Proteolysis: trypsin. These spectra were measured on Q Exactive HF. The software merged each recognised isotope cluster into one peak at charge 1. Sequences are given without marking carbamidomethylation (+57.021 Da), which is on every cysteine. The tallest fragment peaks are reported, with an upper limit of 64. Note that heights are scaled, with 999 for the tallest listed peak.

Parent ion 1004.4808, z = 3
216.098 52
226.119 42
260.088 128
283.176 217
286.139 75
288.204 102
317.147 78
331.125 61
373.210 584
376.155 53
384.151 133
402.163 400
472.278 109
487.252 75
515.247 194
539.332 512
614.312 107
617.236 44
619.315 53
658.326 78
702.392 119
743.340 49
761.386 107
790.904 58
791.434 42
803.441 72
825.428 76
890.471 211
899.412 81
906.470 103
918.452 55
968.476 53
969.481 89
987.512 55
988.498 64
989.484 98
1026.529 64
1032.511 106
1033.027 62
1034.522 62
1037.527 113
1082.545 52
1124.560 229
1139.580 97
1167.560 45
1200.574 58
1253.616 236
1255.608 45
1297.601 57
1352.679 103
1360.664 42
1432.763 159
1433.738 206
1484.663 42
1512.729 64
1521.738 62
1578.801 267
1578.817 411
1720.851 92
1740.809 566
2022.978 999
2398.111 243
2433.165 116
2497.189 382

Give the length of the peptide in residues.
It contains 28 residues.

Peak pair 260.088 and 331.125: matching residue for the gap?
The interval measures 71.037 and matches alanine (A), residue mass 71.037.

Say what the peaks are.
[(539.33, "y(5)"), (702.39, "y(6)"), (803.44, "y(7)"), (890.47, "y(8)"), (1037.53, "y(9)"), (1124.56, "y(10)"), (1253.62, "y(11)"), (1352.68, "y(12)"), (1512.73, "y(13)"), (1740.81, "y(15)"), (2022.98, "y(18)"), (2398.11, "y(21)"), (2497.19, "y(22)"), (260.09, "b(3)"), (331.13, "b(4)"), (402.16, "b(5)"), (515.25, "b(6)"), (614.31, "b(7)"), (384.15, "b(5)-H2O"), (487.25, "a(6)"), (283.18, "int. PGK"), (376.16, "int. VEM(+15.99)")]

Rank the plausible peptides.
SGDAAIVEM(+15.99)VPGKPMCVESFSTYPPLGR - high

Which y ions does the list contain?
y5, y6, y7, y8, y9, y10, y11, y12, y13, y15, y18, y21 and y22.

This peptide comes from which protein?
Elongation factor 1-alpha (eef1a, Q92005), residues 396 to 423.

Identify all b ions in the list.
b3, b4, b5, b6 and b7.